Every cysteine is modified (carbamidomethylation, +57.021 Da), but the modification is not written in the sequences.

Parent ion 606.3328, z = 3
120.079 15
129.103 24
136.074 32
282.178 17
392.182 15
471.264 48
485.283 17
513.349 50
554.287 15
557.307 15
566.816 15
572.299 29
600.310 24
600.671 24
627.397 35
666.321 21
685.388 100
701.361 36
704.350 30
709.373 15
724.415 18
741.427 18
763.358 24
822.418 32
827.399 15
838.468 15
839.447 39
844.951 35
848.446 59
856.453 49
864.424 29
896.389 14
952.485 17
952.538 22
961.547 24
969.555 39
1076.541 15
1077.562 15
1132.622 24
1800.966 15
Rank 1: KGLTGDIYLDNNPLRK
Chance of being right: 99%
PTMs: none
Formula: C80H133N23O25
Theoretical neutral mass: 1815.9843 Da
Precursor mass error: -4.2 ppm
Share of listed intensity explained: 71%
Bond coverage: 10 of 15
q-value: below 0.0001
Precursor neutral mass: 1815.977 Da
Order not shown by the fragments: G2-T4, G5-D6, L14-K16
What each peak is: 129.103 = y1-18 | 136.074 = Y immonium | 282.178 = b3-17 | 392.182 = int DIY | 485.283 = y8^2 | 513.349 = y4 | 554.287 = b6-18 | 566.816 = y9^2 | 572.299 = b6 | 600.671 = parent-17^3 | 627.397 = y5 | 685.388 = b7 | 701.361 = b13^2 | 709.373 = y12^2 | 724.415 = y6-17 | 741.427 = y6 | 838.468 = y7-18 | 839.447 = y7-17 | 844.951 = y15^2 | 848.446 = b8 | 856.453 = y7 | 952.538 = y8-17 | 961.547 = b9 | 969.555 = y8 | 1076.541 = b10 | 1132.622 = y9

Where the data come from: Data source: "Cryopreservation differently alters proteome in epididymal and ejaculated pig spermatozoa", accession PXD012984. In terms of species, the sample is from Sus scrofa domesticus. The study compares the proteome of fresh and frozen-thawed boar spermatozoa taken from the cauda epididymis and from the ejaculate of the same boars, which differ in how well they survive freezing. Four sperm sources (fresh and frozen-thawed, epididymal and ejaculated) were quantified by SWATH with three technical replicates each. The sample: material: spermatozoa. Cleavage enzyme: trypsin. Spectra from TripleTOF 5600.